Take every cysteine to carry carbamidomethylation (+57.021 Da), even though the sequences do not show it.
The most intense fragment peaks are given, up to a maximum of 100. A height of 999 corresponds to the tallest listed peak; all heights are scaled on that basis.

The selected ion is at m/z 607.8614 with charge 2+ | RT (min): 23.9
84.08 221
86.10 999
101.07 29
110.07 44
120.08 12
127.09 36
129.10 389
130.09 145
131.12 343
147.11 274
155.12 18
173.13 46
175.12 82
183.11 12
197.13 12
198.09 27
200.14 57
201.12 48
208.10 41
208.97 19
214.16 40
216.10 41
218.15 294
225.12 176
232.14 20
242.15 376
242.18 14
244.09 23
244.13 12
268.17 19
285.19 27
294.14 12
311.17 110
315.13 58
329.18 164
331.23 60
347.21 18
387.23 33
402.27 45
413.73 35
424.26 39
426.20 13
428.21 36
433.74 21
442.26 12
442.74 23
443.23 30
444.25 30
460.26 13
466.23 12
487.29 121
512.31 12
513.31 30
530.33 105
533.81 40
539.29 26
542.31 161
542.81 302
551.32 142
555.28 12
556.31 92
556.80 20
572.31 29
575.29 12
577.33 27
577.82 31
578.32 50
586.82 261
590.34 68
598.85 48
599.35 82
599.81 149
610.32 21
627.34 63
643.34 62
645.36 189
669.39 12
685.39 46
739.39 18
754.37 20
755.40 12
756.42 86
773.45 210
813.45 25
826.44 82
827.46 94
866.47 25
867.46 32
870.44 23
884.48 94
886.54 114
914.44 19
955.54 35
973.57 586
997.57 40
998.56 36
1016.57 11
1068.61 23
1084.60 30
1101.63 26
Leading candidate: LQSLKDQALAK, probability 50%; else IQSLKDQALAK, probability 50%
Mass alone cannot separate the I and L versions.
What each peak is for the leading candidate: 84.08 [imm K-NH3], 86.10 [imm L/I], 101.07 [imm Q], 129.10 [y1-H2O], 130.09 [y1-NH3], 147.11 [y1], 198.09 [QS-H2O internal], 200.14 [y2-H2O], 201.12 [y2-NH3], 214.16 [a2], 216.10 [QS internal], 218.15 [y2], 225.12 [b2-NH3], 242.15 [b2], 244.09 [DQ internal], 244.13 [KD internal], 311.17 [b3-H2O], 315.13 [DQA internal], 329.18 [b3], 331.23 [y3], 387.23 [y7 2+], 402.27 [y4], 424.26 [b4-H2O], 428.21 [DQAL internal], 433.74 [b8-H2O 2+], 442.26 [b4], 442.74 [b8 2+], 444.25 [SLKD internal], 487.29 [y9 2+], 513.31 [y5-NH3], 530.33 [y5], 542.31 [y10-H2O 2+], 542.81 [y10-NH3 2+], 551.32 [y10 2+], 598.85 [prec-H2O 2+], 599.35 [prec-NH3 2+], 627.34 [y6-H2O], 645.36 [y6], 685.39 [b6], 756.42 [y7-NH3], 773.45 [y7], 813.45 [b7], 866.47 [b8-H2O], 867.46 [b8-NH3], 884.48 [b8], 886.54 [y8], 973.57 [y9], 997.57 [b9], 1068.61 [b10], 1084.60 [y10-NH3], 1101.63 [y10]

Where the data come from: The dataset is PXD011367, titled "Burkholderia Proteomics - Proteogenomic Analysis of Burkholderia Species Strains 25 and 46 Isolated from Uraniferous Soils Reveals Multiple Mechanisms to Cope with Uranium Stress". The sample derives from Burkholderia sp. H5.7(2011). Sample conditions: strain: SRS-46; genome: SAMN08567954; material: cells; treatment: untreated (no uranium); dose: 0 µM uranium; time: 1 day; medium: 4 M medium with 0.04% yeast extract. The proteins had been digested by trypsin. The experiment used Q Exactive as its mass spectrometer.